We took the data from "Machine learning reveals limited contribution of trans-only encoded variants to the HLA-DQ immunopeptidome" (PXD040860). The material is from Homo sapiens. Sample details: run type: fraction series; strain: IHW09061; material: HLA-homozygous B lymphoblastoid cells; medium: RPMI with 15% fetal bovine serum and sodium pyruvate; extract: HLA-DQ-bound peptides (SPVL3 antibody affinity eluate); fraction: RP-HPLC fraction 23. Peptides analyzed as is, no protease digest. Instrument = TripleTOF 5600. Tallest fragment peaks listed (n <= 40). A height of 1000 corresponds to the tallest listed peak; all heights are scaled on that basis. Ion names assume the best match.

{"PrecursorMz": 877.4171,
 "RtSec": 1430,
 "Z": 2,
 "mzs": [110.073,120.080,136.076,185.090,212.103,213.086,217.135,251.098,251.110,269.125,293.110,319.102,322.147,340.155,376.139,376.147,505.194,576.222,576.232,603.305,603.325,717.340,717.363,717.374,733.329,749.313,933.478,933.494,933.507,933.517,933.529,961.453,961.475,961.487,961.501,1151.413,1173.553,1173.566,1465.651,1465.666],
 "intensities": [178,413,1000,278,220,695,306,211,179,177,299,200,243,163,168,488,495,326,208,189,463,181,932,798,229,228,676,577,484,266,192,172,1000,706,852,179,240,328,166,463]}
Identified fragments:
* 603.325 = b5
* 717.363 = b6 +N
* 961.487 = b8 +PF
* 1173.566 = b10 +PD
* 1465.666 = b12 +YE
* 733.329 = b12++
* 269.125 = b2-NH3
* 340.155 = b3-NH3
* 933.494 = a8
* 376.147 = internal PDY
* 505.194 = internal PDYE
* 576.232 = internal PDYEA
* 749.313 = internal PFPDYE
* 120.080 = immonium F
* 136.076 = immonium Y
Possible sequences: {"ERAFVNPFPDYEAAAG": "90%"}
PTMs: none | Mass error: +5.1 ppm | Cleavages seen: 5 of 15 | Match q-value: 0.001 | Protein match: LanC-like protein 2 (LANCL2, Q9NS86) | Taxon: Homo sapiens | Order not fixed by the main ion series: E1-V5, P7-F8, P9-D10, Y11-E12, A13-G16